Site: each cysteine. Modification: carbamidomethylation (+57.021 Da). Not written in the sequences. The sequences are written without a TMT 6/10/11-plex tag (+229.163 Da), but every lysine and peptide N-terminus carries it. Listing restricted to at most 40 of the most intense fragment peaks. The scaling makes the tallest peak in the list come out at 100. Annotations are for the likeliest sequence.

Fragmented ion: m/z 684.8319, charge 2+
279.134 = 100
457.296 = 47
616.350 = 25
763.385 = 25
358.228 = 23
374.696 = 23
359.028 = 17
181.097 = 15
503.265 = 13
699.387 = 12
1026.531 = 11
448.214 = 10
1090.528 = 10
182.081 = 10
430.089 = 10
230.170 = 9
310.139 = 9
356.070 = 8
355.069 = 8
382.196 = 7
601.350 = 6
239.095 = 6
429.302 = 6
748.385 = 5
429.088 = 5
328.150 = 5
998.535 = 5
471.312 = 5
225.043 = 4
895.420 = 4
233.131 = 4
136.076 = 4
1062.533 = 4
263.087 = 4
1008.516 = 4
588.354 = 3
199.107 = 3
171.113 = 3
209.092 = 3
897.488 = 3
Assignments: 182.081 -> y1; 279.134 -> y2; 503.265 -> b3; 616.350 -> b4; 763.385 -> b5; 1090.528 -> b8; 699.387 -> b5-CH4SO; 897.488 -> b7-CH4SO; 1026.531 -> b8-CH4SO; 588.354 -> a4; 1062.533 -> a8; 310.139 -> PTE-H2O internal; 328.150 -> PTE internal; 136.076 -> immonium Y; 230.170 -> cleaved tag
Proposed peptide: GSEIM(+15.99)PTEPY - very high, 99%
Theoretical neutral mass: 1367.6482 Da | Precursor error: +0.8 ppm | Backbone bonds with an ion: 5 of 9 | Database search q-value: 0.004 | Protein's organism: Oceanidesulfovibrio marinus

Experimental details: The sample comes from Oceanidesulfovibrio marinus. Recorded for this sample: run type: fraction series; strain: CS1; material: cells. The proteins were cleaved with trypsin. Data were collected with HCD fragmentation on Q Exactive Plus.